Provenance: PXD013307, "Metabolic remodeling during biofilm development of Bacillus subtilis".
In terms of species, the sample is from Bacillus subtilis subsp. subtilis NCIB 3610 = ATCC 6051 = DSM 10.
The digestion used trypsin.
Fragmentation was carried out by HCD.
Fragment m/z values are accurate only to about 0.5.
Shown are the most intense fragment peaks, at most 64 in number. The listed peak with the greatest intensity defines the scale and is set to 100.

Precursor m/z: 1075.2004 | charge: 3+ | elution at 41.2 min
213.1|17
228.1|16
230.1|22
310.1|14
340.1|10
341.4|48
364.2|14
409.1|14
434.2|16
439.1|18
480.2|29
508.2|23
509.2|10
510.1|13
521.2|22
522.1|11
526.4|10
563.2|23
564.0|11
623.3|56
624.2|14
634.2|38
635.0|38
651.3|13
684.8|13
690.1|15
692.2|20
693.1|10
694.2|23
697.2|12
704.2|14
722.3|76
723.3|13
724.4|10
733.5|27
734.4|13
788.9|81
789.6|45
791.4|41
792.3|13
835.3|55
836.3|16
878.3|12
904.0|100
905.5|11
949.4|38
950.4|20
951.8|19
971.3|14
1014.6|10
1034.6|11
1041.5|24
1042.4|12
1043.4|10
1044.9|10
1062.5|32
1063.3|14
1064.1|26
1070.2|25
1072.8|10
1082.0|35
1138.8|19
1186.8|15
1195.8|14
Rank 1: LAEGHDVINLGQGNPDQPTPEHIVEEMKR (confidence 99%)
Modifications: none
Chemical formula: C137H219N41O47S
Explained intensity: 46%
Bond coverage: 14 of 28
From protein: L-glutamine--4-(methylsulfanyl)-2-oxobutanoate aminotransferase (mtnE, O31665)
Protein positions: 28-56
Neutral mass: 3222.579 Da
Matched peaks:
213.1|17 = unknown
228.1|16 = unknown
230.1|22 = unknown
310.1|14 = unknown
340.1|10 = unknown
341.4|48 = unknown
364.2|14 = unknown
409.1|14 = unknown
434.2|16 = y3+
439.1|18 = unknown
480.2|29 = a5+
508.2|23 = b5+
509.2|10 = b5+ isotope
510.1|13 = unknown
521.2|22 = unknown
522.1|11 = unknown
526.4|10 = unknown
563.2|23 = y4+
564.0|11 = y4+ isotope
623.3|56 = b6+
624.2|14 = unknown
634.2|38 = y10++
635.0|38 = unknown
651.3|13 = unknown
684.8|13 = y11++
690.1|15 = unknown
692.2|20 = y5+
693.1|10 = y5+ isotope
694.2|23 = unknown
697.2|12 = unknown
704.2|14 = b7-H2O+
722.3|76 = b7+
723.3|13 = b7+ isotope
724.4|10 = unknown
733.5|27 = y12++
734.4|13 = unknown
788.9|81 = unknown
789.6|45 = unknown
791.4|41 = y6+
792.3|13 = y6+ isotope
835.3|55 = b8+
836.3|16 = b8+ isotope
878.3|12 = unknown
904.0|100 = unknown
905.5|11 = unknown
949.4|38 = b9+
950.4|20 = b9+ isotope
951.8|19 = unknown
971.3|14 = unknown
1014.6|10 = unknown
1034.6|11 = a10+
1041.5|24 = y8+
1042.4|12 = y8+ isotope
1043.4|10 = unknown
1044.9|10 = unknown
1062.5|32 = b10+
1063.3|14 = unknown
1064.1|26 = unknown
1070.2|25 = unknown
1072.8|10 = unknown
1082.0|35 = y19++
1138.8|19 = unknown
1186.8|15 = unknown
1195.8|14 = unknown